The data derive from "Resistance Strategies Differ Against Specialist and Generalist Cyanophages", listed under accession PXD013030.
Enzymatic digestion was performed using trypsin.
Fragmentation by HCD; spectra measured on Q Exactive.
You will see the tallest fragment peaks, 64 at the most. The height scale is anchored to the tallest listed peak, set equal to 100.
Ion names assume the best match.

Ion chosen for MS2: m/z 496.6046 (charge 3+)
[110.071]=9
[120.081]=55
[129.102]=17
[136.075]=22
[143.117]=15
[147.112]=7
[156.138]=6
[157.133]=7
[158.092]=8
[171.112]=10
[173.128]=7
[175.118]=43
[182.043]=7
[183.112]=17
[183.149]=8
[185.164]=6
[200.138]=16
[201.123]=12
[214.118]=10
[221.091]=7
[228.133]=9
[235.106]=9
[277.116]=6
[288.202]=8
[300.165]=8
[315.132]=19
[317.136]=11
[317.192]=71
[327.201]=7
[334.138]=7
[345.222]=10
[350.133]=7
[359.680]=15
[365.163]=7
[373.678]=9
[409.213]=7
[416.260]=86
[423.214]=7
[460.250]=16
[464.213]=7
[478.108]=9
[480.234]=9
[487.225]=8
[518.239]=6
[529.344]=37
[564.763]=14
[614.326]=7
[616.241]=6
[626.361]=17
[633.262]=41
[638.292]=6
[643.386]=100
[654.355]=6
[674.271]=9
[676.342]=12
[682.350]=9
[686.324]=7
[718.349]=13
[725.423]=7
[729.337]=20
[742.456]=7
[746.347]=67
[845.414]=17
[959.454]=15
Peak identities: y1 +R = 175.118 | y3 +AA = 317.192 | y4 +V = 416.260 | y5 +L = 529.344 | y6 +N = 643.386 | y7 +V = 742.456 | b4 = 518.239 | b5 +D = 633.262 | b5++ = 317.136 | b6 +L = 746.347 | b6++ = 373.678 | b7 +V = 845.414 | b7++ = 423.214 | b8 +N = 959.454 | b8++ = 480.234 | y1-NH3 = 158.092 | y3-NH3 = 300.165 | y6-NH3 = 626.361 | y7-NH3 = 725.423 | b5-NH3 = 616.241 | b6-CH4SO = 682.350 | b6-NH3++ = 365.163 | a6 = 718.349 | int. VA-CO = 143.117 | int. VA = 171.112 | int. KA = 200.138 | int. VN = 214.118 | int. NL = 228.133 | int. LVN = 327.201
Top hit: [+57.0215]-M[+15.9949]NKADLVNLVAAR
ID confidence: doubtful, 35%
Next best: M[+15.9949]NK[+57.0215]ADLVNLVAAR, doubtful, 35%; none of these, doubtful, 30%
These differ only in where the modification sits.
Neutral mass: 1486.792 Da